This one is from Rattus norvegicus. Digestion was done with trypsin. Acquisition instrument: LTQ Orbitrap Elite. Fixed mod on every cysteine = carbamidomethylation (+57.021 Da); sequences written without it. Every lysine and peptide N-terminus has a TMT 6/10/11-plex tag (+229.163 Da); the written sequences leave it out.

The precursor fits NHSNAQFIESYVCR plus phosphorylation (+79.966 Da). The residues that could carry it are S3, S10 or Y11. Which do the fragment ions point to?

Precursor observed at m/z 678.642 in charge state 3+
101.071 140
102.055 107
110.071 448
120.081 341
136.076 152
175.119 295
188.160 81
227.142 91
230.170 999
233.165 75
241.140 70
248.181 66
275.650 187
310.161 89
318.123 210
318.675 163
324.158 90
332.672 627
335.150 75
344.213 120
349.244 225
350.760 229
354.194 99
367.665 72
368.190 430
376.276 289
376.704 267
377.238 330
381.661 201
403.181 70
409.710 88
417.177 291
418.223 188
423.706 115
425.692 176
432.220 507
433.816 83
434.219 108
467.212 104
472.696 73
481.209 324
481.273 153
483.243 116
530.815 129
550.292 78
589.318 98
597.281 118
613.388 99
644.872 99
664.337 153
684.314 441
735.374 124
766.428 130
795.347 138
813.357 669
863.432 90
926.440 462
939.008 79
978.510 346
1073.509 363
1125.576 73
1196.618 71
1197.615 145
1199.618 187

The signal assigned to y5 at 684.314, y6 at 813.357 and y7 at 926.440 is compatible with S3 and not with S10. Checked against y5 at 684.314, y6 at 813.357 and y7 at 926.440: S3 fits, no fit for Y11. S3 is the site: NHS[Phospho]NAQFIESYVCR.

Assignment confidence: 99%
Ions assigned:
230.170 → tag ion
813.357 → y6
332.672 → b4-H3PO4^2
432.220 → b6-H3PO4^2
926.440 → y7
110.071 → H immonium
684.314 → y5
368.190 → b5-H3PO4^2
1073.509 → y8
120.081 → F immonium
481.209 → b6^2
175.119 → y1
417.177 → b5^2
318.123 → y2-NH3
381.661 → b4^2
275.650 → b3-H3PO4^2
481.273 → b2
664.337 → b4-H3PO4
136.076 → Y immonium
101.071 → Q immonium
795.347 → y6-H2O
735.374 → b5-H3PO4
344.213 → b1
597.281 → y4
434.219 → y3
102.055 → E immonium
863.432 → b6-H3PO4
550.292 → b3-H3PO4
335.150 → y2
472.696 → b6-NH3^2
241.140 → b2^2